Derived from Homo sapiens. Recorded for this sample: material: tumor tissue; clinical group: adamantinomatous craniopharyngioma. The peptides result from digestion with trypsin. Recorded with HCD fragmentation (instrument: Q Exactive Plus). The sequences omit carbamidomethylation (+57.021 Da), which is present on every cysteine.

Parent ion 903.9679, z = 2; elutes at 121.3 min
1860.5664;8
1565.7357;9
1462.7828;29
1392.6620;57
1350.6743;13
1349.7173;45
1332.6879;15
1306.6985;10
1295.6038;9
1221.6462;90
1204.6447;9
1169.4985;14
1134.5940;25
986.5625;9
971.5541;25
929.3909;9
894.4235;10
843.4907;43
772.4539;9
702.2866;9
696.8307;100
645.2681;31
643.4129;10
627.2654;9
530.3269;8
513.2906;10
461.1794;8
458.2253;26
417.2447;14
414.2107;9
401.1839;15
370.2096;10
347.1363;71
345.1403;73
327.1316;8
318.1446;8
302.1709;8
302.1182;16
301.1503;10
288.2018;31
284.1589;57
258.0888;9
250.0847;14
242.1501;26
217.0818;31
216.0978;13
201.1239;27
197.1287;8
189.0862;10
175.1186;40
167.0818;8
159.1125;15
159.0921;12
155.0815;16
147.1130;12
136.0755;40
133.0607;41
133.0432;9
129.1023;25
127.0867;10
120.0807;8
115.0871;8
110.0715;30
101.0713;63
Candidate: SEQLQSYQAEIIELR
Conf.: very high
Lower-ranked matches: none close
Molecular formula: C78H127N21O28
Calculated mass: 1805.9159 Da
Mass error: +2.9 ppm
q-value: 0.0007
Measured neutral mass: 1805.921 Da
Peptide ends: one end was not made by the enzyme
Residues the ladder does not order: S1-E2, S6-Y7
Labelled peaks:
175.1186 y1
288.2018 y2
417.2447 y3
530.3269 y4
643.4129 y5
772.4539 y6
843.4907 y7
971.5541 y8
1221.6462 y10
1349.7173 y11
1462.7828 y12
217.0818 b2
345.1403 b3
458.2253 b4
1332.6879 y11-NH3
327.1316 b3-H2O
189.0862 a2
216.0978 QS internal
242.1501 QL internal
370.2096 QLQ internal
101.0713 immonium Q
136.0755 immonium Y